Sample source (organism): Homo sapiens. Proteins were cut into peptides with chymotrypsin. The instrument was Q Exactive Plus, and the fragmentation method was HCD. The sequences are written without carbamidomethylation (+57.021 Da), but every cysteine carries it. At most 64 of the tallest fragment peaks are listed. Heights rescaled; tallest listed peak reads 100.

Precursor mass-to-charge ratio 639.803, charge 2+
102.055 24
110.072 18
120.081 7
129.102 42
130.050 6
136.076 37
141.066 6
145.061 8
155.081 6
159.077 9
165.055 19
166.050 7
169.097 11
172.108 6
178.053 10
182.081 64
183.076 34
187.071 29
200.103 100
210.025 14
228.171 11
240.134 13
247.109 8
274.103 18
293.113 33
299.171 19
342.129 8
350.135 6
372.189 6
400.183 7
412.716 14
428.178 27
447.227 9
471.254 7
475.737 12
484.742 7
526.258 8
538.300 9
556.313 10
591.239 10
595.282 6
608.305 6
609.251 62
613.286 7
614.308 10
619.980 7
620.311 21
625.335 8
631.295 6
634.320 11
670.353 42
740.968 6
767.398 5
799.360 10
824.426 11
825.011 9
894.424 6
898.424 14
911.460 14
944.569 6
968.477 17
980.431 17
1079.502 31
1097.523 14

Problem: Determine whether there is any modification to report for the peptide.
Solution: No modification to report.

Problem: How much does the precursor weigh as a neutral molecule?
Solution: Neutral mass = 2 × (m/z − 1.00728) = 1277.591 Da.

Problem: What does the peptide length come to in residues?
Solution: The peptide has 12 residues.

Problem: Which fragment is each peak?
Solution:
- 182.081: y1 +Y
- 609.251: y6
- 980.431: y9 +KEN
- 1079.502: y10 +V
- 200.103: b2 +AQ
- 299.171: b3 +V
- 556.313: b5 +KE
- 670.353: b6 +N
- 767.398: b7 +P
- 824.426: b8 +G
- 412.716: b8^2+
- 911.460: b9 +S
- 968.477: b10 +G
- 484.742: b10^2+
- 1097.523: b11 +E
- 293.113: y2-18
- 350.135: y3-18
- 591.239: y6-18
- 595.282: y11-18^2+
- 183.076: b2-17
- 538.300: b5-18
- 894.424: b9-17
- 447.227: b9-18^2+
- 475.737: b10-18^2+
- 172.108: a2
- 145.061: int GS
- 155.081: int PG
- 159.077: int GE-28
- 187.071: int GE
- 228.171: int VK
- 274.103: int SGE
- 372.189: int KEN
- 428.178: int PGSGE
- 471.254: int VKEN
- 102.055: E immonium
- 136.076: Y immonium

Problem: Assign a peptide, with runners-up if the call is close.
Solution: AQVKENPGSGEY
Reliability: 0.99

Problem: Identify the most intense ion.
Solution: Identity of m/z 200.103: b2 - the first 2 residues (AQ), charge 1+.

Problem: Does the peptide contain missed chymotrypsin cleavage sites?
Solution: None present.